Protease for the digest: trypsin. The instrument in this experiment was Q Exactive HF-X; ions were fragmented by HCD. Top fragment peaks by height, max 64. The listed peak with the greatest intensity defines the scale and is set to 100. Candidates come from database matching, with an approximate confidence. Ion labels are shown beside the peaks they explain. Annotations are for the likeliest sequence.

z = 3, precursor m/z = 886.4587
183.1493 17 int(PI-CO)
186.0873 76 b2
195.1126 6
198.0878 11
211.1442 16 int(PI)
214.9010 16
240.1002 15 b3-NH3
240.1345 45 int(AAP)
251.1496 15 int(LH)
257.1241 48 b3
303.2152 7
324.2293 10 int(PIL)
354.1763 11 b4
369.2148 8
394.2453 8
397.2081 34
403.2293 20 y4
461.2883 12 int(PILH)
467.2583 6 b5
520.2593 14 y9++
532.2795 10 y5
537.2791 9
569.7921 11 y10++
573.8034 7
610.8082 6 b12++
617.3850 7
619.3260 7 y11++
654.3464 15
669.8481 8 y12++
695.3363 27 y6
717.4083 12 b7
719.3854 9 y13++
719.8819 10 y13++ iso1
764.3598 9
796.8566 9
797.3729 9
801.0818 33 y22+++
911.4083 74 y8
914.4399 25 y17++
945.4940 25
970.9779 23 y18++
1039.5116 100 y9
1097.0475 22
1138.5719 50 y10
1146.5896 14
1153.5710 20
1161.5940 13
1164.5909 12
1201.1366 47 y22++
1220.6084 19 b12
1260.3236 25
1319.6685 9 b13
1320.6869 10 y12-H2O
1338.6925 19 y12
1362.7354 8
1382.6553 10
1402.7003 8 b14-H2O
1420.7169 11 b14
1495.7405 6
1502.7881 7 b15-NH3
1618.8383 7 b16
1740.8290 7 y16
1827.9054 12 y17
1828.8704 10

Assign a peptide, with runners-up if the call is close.
* NAAPILHLSGMDVTVVKTDYEGQAK [firm]